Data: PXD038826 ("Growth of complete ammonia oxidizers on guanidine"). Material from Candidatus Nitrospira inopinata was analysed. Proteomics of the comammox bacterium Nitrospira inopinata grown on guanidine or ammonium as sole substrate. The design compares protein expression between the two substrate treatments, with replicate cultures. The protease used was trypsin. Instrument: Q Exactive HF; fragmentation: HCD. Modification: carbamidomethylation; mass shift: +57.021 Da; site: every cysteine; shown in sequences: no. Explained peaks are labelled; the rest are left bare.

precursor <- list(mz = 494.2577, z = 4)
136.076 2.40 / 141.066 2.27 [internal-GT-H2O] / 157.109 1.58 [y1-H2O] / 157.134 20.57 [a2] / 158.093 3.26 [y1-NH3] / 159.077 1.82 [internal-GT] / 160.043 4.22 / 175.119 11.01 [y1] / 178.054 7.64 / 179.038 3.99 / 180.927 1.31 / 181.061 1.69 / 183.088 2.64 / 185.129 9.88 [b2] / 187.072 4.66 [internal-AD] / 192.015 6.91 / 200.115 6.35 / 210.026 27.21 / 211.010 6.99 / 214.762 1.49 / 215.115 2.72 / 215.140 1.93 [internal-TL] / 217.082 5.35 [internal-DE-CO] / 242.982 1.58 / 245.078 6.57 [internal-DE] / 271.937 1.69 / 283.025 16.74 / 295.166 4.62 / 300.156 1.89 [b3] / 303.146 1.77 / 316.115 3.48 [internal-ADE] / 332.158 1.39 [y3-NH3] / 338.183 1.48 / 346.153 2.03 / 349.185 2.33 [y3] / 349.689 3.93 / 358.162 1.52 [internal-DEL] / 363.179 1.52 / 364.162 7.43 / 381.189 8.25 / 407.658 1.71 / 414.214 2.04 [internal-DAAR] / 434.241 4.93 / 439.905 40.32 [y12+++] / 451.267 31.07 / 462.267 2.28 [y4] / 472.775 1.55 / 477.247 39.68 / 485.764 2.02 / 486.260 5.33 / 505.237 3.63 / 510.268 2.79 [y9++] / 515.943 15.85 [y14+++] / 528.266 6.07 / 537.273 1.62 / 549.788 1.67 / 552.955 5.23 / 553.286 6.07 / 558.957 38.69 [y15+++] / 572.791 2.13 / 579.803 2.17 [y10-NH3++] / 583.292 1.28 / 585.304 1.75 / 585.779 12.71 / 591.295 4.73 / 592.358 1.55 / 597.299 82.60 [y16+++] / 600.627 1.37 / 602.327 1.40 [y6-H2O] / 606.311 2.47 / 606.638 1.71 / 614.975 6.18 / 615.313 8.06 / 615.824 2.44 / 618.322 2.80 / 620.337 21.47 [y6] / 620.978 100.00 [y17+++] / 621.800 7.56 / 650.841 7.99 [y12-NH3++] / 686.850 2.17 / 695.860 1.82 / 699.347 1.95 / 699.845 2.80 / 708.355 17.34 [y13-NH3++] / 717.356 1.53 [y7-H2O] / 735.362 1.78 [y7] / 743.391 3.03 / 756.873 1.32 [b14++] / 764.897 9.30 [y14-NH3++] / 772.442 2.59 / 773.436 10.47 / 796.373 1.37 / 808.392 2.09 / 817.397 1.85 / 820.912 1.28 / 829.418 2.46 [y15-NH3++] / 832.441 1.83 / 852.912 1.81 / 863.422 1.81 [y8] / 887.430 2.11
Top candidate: LADELDAARRQN[+0.9840]GTLSSR
Conf.: almost certain
Other candidates: none
Modifications: deamidation on N12; Monoisotopic mass: 1972.9926 Da; Share of listed intensity explained: 57%; Cleavages seen: 12 of 17; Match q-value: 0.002; Organism: Candidatus Nitrospira; Neutral mass: 1973.002 Da; Residues whose order the peaks leave open: L5-D6, A7-R9, G13-T14